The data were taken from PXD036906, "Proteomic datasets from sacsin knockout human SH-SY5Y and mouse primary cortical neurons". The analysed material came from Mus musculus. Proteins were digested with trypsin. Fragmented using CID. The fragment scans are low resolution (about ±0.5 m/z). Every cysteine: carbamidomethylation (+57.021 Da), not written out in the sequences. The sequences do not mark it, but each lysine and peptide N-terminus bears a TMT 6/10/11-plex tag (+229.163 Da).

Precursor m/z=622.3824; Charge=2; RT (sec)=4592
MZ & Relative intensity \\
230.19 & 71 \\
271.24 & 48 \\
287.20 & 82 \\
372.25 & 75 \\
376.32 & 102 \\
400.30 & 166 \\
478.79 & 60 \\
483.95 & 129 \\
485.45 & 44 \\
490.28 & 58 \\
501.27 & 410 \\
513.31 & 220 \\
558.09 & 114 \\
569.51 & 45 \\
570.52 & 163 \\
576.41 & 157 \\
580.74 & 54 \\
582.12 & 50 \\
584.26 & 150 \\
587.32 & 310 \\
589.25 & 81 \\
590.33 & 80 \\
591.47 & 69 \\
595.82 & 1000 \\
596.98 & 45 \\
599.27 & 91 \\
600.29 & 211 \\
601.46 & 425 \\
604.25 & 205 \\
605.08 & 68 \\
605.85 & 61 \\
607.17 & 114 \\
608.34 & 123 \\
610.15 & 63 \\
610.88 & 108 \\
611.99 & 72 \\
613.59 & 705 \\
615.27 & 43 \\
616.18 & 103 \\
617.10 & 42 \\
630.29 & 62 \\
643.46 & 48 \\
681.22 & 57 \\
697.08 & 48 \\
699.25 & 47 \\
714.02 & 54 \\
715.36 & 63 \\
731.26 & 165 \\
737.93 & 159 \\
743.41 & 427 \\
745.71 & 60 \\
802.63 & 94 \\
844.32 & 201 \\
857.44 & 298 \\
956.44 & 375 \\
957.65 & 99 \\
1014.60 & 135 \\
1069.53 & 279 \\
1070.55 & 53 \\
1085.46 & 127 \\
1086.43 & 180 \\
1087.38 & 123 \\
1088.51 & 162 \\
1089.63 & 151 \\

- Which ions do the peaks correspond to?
  501.27 y4; 630.29 y5 +E; 731.26 y6 +T; 844.32 y7 +I; 287.20 b1 +G; 400.30 b2 +L; 513.31 b3 +I; 743.41 b5 +TE; 857.44 b6 +N; 956.44 b7 +V; 1069.53 b8 +I; 271.24 y2-NH3; 372.25 a2; 485.45 a3; 715.36 a5; 613.59 precursor-H2O++; 1070.55 b8 isotope

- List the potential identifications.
  GLITENVIR (0.99)

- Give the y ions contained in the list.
  y4, y5, y6 and y7.

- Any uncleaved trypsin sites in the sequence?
  The peptide contains none.

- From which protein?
  F-box only protein 10 (Fbxo10, Q7TQF2), residues 585 to 593.

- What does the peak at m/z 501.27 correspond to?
  The peak at m/z 501.27 is assigned to y4, which represents the last 4 residues (NVIR), charge 1+.